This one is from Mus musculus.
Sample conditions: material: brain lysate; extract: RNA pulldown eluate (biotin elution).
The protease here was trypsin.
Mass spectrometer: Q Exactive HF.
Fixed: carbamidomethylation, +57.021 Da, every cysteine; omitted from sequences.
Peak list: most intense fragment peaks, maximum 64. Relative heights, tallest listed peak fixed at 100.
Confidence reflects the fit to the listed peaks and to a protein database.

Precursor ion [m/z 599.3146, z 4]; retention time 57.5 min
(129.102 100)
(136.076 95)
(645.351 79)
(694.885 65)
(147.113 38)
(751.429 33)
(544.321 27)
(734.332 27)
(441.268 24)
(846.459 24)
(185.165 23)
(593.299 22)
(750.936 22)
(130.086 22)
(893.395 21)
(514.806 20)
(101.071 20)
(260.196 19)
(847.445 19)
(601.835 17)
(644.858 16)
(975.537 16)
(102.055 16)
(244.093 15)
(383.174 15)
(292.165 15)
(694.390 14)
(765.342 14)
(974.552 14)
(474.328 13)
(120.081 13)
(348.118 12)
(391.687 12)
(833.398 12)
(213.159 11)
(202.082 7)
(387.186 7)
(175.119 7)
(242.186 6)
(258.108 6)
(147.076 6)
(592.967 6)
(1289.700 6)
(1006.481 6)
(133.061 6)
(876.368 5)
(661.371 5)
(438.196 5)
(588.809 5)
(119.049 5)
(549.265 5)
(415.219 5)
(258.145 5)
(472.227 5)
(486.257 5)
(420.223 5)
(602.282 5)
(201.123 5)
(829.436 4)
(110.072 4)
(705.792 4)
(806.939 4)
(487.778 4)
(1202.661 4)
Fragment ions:
  147.113 y1 +K
  260.196 y2 +L
  474.328 y4 +TL
  846.459 y7 +EEN
  974.552 y8 +K
  487.778 y8(2+)
  544.321 y9(2+) +L
  1202.661 y10 +N[Deamidated]
  601.835 y10(2+)
  1289.700 y11 +S
  645.351 y11(2+)
  694.885 y12(2+) +V
  751.429 y13(2+) +L
  292.165 b2 +YK
  420.223 b3 +Q
  549.265 b4 +E
  765.342 b6 +TD
  383.174 b6(2+)
  893.395 b7 +Q
  1006.481 b8 +L
  129.102 y1-H2O
  130.086 y1-NH3
  242.186 y2-H2O
  829.436 y7-NH3
  415.219 y7-NH3(2+)
  806.939 y14-NH3(2+)
  876.368 b7-NH3
  438.196 b7-H2O(2+)
  185.165 internal LV-CO
  213.159 internal LV
  244.093 internal DQ
  258.108 internal QE
  258.145 internal KE
  387.186 internal KEE
  486.257 internal N[Deamidated]LKE
  101.071 Imm-Q
  102.055 Imm-E
  136.076 Imm-Y
Best hit: YKQETDQLVSN[Deamidated]LKEENTLLK (confidence 95%)
Elemental formula: C104H172N26O38; Calculated monoisotopic mass: 2393.2326 Da; Explained intensity: 72%; Bond coverage: 14 of 19; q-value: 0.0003; Measured neutral mass: 2393.229 Da; Residues the ladder does not order: Y1-K2, T5-D6, E14-N16, T17-L18